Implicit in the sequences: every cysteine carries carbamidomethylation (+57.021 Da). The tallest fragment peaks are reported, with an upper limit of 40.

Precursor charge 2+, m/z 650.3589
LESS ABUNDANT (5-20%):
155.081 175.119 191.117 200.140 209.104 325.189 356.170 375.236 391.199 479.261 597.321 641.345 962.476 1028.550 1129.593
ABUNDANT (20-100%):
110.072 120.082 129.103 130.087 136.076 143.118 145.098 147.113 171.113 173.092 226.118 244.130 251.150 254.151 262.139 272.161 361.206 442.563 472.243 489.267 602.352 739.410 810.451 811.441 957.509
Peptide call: VATAFAHLQVDK
Probability correct: 99%
Alternatives: none
Precursor error: +3.8 ppm | Matched intensity: 86% | Backbone bonds with an ion: 10 of 11 | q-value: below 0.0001 | Protein: Transcription elongation factor GreA (greA, A0A0B7GV08) | Location: 515-526 | Observed mass: 1298.703 Da | Stretches of unproven order: V1-A2
Explained peaks:
b2: 171.113
y1-H2O: 129.103
imm H: 110.072
a2: 143.118
imm F: 120.082
y2: 262.139
int AT-CO: 145.098
y1: 147.113
y1-NH3: 130.087
b3-H2O: 254.151
y8: 957.509
y5: 602.352
y6: 739.410
y4: 489.267
b3: 272.161
int AT: 173.092
y3: 361.206
y7: 810.451
b8: 811.441
y2-H2O: 244.130
int HL: 251.150
y4-NH3: 472.243
int FAH: 356.170
y8^2: 479.261
int AH: 209.104
int AT-H2O: 155.081
y9: 1028.550
y10: 1129.593
int ATAF: 391.199
b4-H2O: 325.189
precursor-H2O^2: 641.345

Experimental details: The sample: material: cell pellet. The peptides come from proteins digested with trypsin. Instrument used: Q Exactive.